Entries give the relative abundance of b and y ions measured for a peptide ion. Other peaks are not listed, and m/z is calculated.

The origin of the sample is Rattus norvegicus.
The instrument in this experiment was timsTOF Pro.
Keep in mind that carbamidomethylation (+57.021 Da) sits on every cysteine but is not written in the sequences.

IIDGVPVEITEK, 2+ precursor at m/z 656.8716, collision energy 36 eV
342.2024 27 b3
377.2031 56 y3
399.2238 33 b4
490.2871 30 y4
498.2922 17 b5
595.3450 31 b6
619.3297 65 y5
694.4134 40 b7
718.3981 49 y6
815.4509 100 y7
914.5193 27 y8
936.5400 15 b9
971.5408 12 y9
1086.5677 39 y10
1166.6304 5 b11
1199.6519 28 y11

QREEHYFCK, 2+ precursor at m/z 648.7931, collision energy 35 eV
307.1435 31 y2
454.2119 76 y3
543.2521 100 b4
617.2752 98 y4
680.3110 84 b5
754.3341 46 y5
843.3744 70 b6
990.4428 83 b7
1012.4193 39 y7
1168.5204 83 y8

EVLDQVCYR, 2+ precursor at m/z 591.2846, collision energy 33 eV
229.1183 43 b2
338.1823 55 y2
342.2024 22 b3
457.2293 59 b4
498.2129 77 y3
585.2878 38 b5
597.2814 47 y4
684.3563 61 b6
725.3399 96 y5
840.3669 88 y6
953.4509 100 y7
1052.5193 22 y8

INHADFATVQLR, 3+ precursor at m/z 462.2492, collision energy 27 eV
416.2616 37 y3
515.3300 34 y4
616.3777 100 y5
687.4148 39 y6
698.3256 7 b6
769.3628 45 b7
870.4105 50 b8

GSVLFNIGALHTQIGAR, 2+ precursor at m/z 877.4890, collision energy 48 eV
357.2133 100 b4
416.2616 87 y4
544.3202 89 y5
618.3246 78 b6
645.3679 22 y6
782.4268 40 y7
788.4301 21 b8
895.5108 65 y8
972.5513 91 b10
1023.5694 71 y10
1109.6102 71 b11
1210.6578 56 b12
1250.6964 79 y12

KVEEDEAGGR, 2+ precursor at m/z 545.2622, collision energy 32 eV
228.1707 46 b2
357.2133 53 b3
360.1990 52 y4
489.2416 72 y5
733.3111 43 y7
801.3625 34 b7
858.3840 100 b8
862.3537 60 y8
961.4221 53 y9

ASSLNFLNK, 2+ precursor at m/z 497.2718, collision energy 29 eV
374.2398 59 y3
473.2354 75 b5
521.3082 54 y4
635.3511 54 y5
733.3879 100 b7
748.4352 44 y6
835.4672 59 y7
922.4993 75 y8

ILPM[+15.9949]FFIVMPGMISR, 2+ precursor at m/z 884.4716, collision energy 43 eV
262.1510 90 y2
618.3320 80 b5
660.3497 100 y6
765.4004 54 b6
791.3903 48 y7
878.4844 54 b7
890.4587 60 y8
977.5529 46 b8
1003.5427 73 y9
1150.6111 11 y10
1297.6796 58 y11
1541.7677 62 y13

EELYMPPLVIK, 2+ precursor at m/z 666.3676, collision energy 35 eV
259.0925 40 b2
359.2653 17 y3
372.1765 12 b3
535.2399 21 b4
569.4021 9 y5
666.2803 6 b5
666.4549 100 y6
763.3331 10 b6
797.4954 35 y7
960.5587 30 y8
1072.5383 12 b9
1073.6427 17 y9

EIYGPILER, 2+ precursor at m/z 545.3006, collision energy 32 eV
243.1339 30 b2
304.1616 20 y2
417.2456 21 y3
530.3297 48 y4
627.3824 100 y5
684.4039 67 y6
847.4672 58 y7
960.5513 18 y8

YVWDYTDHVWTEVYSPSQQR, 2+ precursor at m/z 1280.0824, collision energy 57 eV
564.2453 100 b4
615.3209 19 y5
702.3529 90 y6
828.3563 91 b6
865.4163 69 y7
1179.5105 59 b9
1616.7816 34 y13